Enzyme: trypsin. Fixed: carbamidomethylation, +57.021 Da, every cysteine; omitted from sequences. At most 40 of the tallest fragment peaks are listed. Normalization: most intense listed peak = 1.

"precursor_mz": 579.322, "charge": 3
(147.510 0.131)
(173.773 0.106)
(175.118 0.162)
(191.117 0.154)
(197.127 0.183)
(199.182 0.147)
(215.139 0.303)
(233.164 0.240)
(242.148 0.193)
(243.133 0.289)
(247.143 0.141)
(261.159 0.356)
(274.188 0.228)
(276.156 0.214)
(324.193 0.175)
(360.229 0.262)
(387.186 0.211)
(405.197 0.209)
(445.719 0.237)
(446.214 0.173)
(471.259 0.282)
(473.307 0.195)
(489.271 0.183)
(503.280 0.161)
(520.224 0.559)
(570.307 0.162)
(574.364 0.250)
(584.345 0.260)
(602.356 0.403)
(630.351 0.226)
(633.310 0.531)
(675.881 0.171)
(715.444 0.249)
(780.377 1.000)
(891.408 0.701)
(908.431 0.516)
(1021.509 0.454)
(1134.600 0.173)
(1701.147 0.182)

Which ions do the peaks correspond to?
| m/z | ion |
|---|---|
| 276.16 | y2 +EK |
| 405.20 | y3 +E |
| 520.22 | y4 +D |
| 633.31 | y5 +L |
| 780.38 | y6 +F |
| 908.43 | y7 +Q |
| 1021.51 | y8 +L |
| 1134.60 | y9 +I |
| 243.13 | b2 +EL |
| 489.27 | b4 +VF |
| 602.36 | b5 +L |
| 715.44 | b6 +I |
| 387.19 | y3-H2O |
| 891.41 | y7-NH3 |
| 445.72 | y7-H2O^2+ |
| 446.21 | y7-NH3^2+ |
| 324.19 | b3-H2O |
| 471.26 | b4-H2O |
| 584.35 | b5-H2O |
| 215.14 | a2 |
| 233.16 | internal-FL-CO |
| 242.15 | internal-LQ |
| 247.14 | internal-VF |
| 261.16 | internal-FL |
| 360.23 | internal-LVF |

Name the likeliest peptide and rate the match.
ELVFLILQFLDEEK
How sure: 99%
Next best: nothing close